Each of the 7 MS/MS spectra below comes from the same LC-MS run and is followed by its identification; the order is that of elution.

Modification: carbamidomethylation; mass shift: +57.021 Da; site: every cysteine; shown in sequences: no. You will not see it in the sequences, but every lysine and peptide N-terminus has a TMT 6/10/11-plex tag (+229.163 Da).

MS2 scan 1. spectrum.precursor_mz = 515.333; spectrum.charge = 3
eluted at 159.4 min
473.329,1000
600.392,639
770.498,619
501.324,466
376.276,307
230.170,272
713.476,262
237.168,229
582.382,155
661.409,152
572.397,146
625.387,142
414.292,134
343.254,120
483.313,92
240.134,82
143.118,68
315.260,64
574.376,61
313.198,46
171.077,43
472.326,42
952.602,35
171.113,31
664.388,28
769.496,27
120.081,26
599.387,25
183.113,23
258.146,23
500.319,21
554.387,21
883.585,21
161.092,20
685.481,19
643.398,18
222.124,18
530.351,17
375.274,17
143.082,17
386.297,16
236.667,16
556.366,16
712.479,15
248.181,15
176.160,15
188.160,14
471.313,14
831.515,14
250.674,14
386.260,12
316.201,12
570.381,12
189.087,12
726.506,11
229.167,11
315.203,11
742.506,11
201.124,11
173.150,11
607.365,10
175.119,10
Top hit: IASVLGISTPK
How sure: very high, 99%
Ions assigned: y2 473.329, b4 600.392, b6 770.498, b3 501.324, y1 376.276, intact tag 230.170, b5 713.476, y2++ 237.168, b4-H2O 582.382, y4 661.409, a4 572.397, b2 414.292, b1 343.254, b3-H2O 483.313, internal ASV-H2O 240.134, internal LG-CO 143.118, a1 315.260, y3 574.376, internal ST-H2O 171.077, b8-H2O 952.602, internal LG 171.113, internal IS-H2O 183.113, internal ASV 258.146, b7 883.585, internal ST-CO 161.092, a5 685.481, y4-H2O 643.398, a2 386.297, y3-H2O 556.366, y6 831.515, internal ST 189.087, a6 742.506, internal IS 201.124

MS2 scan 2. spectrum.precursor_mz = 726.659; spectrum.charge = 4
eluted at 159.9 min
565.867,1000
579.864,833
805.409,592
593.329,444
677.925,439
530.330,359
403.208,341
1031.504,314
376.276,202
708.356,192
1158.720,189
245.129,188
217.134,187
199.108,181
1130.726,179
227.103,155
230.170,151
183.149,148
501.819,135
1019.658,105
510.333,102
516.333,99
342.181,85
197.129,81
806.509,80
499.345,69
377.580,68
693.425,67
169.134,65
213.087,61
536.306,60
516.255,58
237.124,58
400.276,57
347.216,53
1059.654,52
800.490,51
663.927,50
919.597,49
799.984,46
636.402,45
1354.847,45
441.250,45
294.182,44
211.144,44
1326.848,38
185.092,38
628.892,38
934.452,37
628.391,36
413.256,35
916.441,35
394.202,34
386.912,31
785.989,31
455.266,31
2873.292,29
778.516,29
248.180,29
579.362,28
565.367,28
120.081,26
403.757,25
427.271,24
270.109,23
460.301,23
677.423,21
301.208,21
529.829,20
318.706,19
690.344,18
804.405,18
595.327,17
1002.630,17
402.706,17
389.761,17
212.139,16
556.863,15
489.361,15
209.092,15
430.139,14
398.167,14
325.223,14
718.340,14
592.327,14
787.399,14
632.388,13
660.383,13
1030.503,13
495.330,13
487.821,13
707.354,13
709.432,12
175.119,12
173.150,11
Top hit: AVVHGILM[+15.9949]GVPVPFPIPEPDGCK
How sure: high, 90%
Ions assigned: y5 805.409, y3 593.329, y5++ 403.208, y7 1031.504, y1 376.276, y4 708.356, b10-CH4SO 1158.720, intact tag 230.170, internal PFP 342.181, b6 806.509, b3 499.345, b5 693.425, y2 536.306, y7++ 516.255, b2 400.276, b5++ 347.216, b9-CH4SO 1059.654, b7 919.597, b4 636.402, b12-CH4SO 1354.847, internal PVPF 441.250, internal PVP 294.182, y6 934.452, y6-H2O 916.441, y5-H2O++ 394.202, internal PFPI 455.266, a6 778.516, imm(F) 120.081, b6++ 403.757, internal PDG 270.109, b7++ 460.301, b1 301.208, b4++ 318.706, y4-H2O 690.344, b8-CH4SO 1002.630, internal PDGC 430.139, y5-H2O 787.399, b11++ 660.383

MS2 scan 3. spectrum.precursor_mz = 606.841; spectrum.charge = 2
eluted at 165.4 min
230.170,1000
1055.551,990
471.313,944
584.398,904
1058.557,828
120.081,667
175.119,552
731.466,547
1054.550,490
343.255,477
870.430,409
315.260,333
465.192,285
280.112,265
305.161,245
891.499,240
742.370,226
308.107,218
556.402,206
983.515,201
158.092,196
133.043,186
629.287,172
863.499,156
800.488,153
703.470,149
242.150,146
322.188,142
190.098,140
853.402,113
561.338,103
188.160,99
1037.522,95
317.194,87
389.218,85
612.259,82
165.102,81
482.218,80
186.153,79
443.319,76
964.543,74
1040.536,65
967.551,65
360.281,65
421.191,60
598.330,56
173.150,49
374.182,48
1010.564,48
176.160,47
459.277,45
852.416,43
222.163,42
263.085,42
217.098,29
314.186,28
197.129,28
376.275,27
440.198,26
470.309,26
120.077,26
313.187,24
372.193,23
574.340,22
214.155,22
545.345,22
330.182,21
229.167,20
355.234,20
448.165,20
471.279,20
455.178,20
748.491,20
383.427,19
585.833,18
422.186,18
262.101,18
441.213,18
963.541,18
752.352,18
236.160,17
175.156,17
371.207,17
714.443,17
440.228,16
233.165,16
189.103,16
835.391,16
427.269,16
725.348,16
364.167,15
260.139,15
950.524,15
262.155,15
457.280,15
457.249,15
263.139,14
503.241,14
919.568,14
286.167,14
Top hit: LQLFCFR
How sure: very high, 99%
Ions assigned: intact tag 230.170, b2 471.313, b3 584.398, imm(F) 120.081, y1 175.119, b4 731.466, b1 343.255, y6 870.430, a1 315.260, y3-NH3 465.192, internal FC-CO 280.112, y2-NH3 305.161, b5 891.499, y5 742.370, internal FC 308.107, a3 556.402, y1-NH3 158.092, imm(C(cam)) 133.043, y4 629.287, a5 863.499, a4 703.470, internal QL 242.150, y2 322.188, y6-NH3 853.402, internal QLF 389.218, y4-NH3 612.259, y3 482.218, a2 443.319, internal LFC 421.191, p-NH3++ 598.330, internal QL-CO 214.155, internal FCF 455.178, b4-NH3 714.443, y5-NH3 725.348

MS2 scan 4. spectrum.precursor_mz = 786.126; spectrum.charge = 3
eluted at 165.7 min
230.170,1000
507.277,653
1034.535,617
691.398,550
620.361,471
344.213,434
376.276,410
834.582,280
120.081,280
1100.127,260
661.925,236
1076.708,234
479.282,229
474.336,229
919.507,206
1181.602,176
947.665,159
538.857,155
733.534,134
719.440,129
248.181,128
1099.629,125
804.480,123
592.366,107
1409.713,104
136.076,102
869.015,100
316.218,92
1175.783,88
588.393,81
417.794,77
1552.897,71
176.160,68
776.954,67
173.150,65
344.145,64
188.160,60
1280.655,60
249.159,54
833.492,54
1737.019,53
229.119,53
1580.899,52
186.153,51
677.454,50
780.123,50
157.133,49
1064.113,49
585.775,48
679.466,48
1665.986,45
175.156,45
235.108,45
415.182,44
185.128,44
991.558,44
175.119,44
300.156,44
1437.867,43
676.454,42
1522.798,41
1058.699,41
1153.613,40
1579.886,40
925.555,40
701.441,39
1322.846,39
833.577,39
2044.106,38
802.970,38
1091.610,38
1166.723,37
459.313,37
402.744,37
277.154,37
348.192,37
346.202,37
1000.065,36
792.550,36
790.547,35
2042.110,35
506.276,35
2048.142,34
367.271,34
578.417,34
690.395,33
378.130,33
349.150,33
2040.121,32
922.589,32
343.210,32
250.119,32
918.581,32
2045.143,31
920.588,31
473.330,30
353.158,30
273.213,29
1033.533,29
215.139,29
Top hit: NYIALDDFVEITKK
How sure: very high, 99%
Ions assigned: intact tag 230.170, b2 507.277, b7 1034.535, b4 691.398, b3 620.361, b1 344.213, y1 376.276, y3 834.582, imm(F) 120.081, y7++ 661.925, y5 1076.708, a2 479.282, y4++ 474.336, b6 919.507, b8 1181.602, y4 947.665, y5++ 538.857, y2 733.534, y8++ 719.440, b5 804.480, a3 592.366, b10 1409.713, imm(Y) 136.076, y11++ 869.015, a1 316.218, y6 1175.783, y6++ 588.393, y3++ 417.794, y9 1552.897, y9++ 776.954, internal LDD 344.145, internal YI-CO 249.159, y10++ 833.492, y11 1737.019, internal LD 229.119, p-H2O+++ 780.123, internal IA-CO 157.133, y10 1665.986, internal ALDD 415.182, internal IA 185.128, internal ALD 300.156, y8 1437.867, b11 1522.798, y5-H2O 1058.699, a8 1153.613, y12++ 925.555, internal EITK 701.441, y7 1322.846, internal TK 459.313, internal YI 277.154, internal YIA 348.192, y2++ 367.271, internal DDF 378.130, internal IT 215.139

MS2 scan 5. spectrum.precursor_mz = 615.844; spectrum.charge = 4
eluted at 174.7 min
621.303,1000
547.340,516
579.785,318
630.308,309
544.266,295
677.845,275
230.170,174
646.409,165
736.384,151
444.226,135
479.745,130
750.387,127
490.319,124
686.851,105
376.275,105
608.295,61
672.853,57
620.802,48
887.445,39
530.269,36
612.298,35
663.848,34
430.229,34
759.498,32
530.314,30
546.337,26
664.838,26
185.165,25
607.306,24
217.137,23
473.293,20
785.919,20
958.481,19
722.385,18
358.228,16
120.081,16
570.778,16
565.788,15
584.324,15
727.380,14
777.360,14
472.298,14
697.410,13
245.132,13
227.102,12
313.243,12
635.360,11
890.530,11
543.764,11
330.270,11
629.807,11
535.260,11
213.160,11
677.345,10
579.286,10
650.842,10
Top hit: ELYDHAEATIVVMLVGNK
How sure: very high, 99%
Ions assigned: b9-H2O++ 621.303, y3 547.340, b8++ 579.785, b9++ 630.308, b7++ 544.266, b10-H2O++ 677.845, intact tag 230.170, y4 646.409, b11++ 736.384, b5++ 444.226, b6++ 479.745, b4 750.387, y2 490.319, b10++ 686.851, y1 376.275, b5 887.445, y5 759.498, y3-NH3 530.314, internal IV-CO 185.165, internal ML-CO 217.137, y2-NH3 473.293, b12++ 785.919, b6 958.481, b8-H2O++ 570.778, b11-H2O++ 727.380, b2 472.298, internal ML 245.132, b3 635.360, y6 890.530, b7-H2O++ 535.260, internal IV 213.160

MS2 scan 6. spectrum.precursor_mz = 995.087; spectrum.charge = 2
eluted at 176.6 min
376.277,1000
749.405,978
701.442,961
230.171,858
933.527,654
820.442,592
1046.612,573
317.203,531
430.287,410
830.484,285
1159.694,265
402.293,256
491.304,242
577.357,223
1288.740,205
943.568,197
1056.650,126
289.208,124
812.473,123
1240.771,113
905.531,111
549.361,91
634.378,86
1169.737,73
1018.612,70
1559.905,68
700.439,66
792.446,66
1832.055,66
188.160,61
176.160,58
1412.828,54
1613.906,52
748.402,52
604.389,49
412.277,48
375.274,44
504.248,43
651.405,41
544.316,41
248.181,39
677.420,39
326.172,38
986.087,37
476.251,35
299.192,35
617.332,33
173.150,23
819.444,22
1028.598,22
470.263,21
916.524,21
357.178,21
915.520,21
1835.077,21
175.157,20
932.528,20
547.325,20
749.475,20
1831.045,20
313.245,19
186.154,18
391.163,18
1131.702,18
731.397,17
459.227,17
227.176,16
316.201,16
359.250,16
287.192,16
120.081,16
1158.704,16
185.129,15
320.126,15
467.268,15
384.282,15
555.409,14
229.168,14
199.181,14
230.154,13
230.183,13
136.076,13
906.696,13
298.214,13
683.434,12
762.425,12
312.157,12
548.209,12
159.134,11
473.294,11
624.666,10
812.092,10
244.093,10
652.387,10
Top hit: SIFGDALLIEPLDK
How sure: very high, 99%
Ions assigned: y1 376.277, b5 749.405, y4 701.442, intact tag 230.171, b7 933.527, b6 820.442, b8 1046.612, b1 317.203, b2 430.287, y5 830.484, b9 1159.694, a2 402.293, y2 491.304, b3 577.357, b10 1288.740, y6 943.568, y7 1056.650, a1 289.208, y5-H2O 812.473, y9 1240.771, a7 905.531, a3 549.361, b4 634.378, y8 1169.737, a8 1018.612, y12 1559.905, a6 792.446, y11 1412.828, b13 1613.906, y3 604.389, b2-H2O 412.277, internal PLD 326.172, p-H2O++ 986.087, b8-H2O 1028.598, b7-H2O isotope 916.524, internal GDAL 357.178, b7-H2O 915.520, internal FGDA 391.163, a9 1131.702, b5-H2O 731.397, internal LL 227.176, y1-NH3 359.250, imm(F) 120.081, internal AL 185.129, internal FGD 320.126, internal LL-CO 199.181, internal ALL 298.214, y4-H2O 683.434, y2-H2O 473.294, internal GDA 244.093

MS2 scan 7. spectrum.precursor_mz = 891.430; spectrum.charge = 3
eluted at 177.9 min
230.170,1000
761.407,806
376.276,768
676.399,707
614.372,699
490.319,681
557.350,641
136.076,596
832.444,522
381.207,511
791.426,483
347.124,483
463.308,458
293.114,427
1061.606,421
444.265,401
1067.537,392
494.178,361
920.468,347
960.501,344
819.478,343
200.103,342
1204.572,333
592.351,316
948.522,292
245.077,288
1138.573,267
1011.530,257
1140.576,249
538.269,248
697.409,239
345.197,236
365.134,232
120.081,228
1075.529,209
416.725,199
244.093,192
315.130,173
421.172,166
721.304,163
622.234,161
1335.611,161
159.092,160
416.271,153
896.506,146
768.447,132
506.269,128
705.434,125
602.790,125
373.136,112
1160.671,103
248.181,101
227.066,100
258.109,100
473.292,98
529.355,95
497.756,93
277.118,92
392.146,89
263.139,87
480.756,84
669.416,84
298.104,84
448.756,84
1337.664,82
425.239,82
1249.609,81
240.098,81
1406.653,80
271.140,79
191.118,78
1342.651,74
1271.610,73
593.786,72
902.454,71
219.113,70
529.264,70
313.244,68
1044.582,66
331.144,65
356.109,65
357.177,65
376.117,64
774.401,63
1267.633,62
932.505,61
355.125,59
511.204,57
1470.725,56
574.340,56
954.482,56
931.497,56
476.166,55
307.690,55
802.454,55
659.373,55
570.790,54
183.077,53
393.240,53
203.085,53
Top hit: DVLGM[+15.9949]AQDEMAQAFEDWNK
How sure: very high, 99%
Ions assigned: intact tag 230.170, b5 761.407, y1 376.276, y3 676.399, b4 614.372, y2 490.319, b3 557.350, b6 832.444, y4 791.426, b2 444.265, y6 1067.537, y5 920.468, b7 960.501, internal AQ 200.103, b9 1204.572, internal DE 245.077, y7 1138.573, b8-CH4SO 1011.530, b9-CH4SO 1140.576, b5-CH4SO 697.409, b1 345.197, imm(F) 120.081, b8 1075.529, internal QD 244.093, internal AQD 315.130, b10 1335.611, imm(W) 159.092, a2 416.271, b7-CH4SO 896.506, b6-CH4SO 768.447, internal QDE 373.136, internal DE-H2O 227.066, y2-NH3 473.292, a3 529.355, internal FE 277.118, internal FED 392.146, y9 1337.664, y8-NH3 1249.609, b11 1406.653, internal AQA 271.140, internal AF-CO 191.118, b11-CH4SO 1342.651, b10-CH4SO 1271.610, y5-H2O 902.454, internal AF 219.113, internal MAQ 331.144, internal DEM 376.117, y4-NH3 774.401, a7 932.505, internal QDE-H2O 355.125, y3-NH3 659.373, internal MA 203.085

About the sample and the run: Sample organism: Homo sapiens. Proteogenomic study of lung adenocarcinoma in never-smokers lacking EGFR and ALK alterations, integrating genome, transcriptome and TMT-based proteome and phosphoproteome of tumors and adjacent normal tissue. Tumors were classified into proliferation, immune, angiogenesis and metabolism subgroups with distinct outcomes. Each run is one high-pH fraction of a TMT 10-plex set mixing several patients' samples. Proteins were proteolysed with trypsin. MS instrument: Q Exactive | fragmentation: HCD.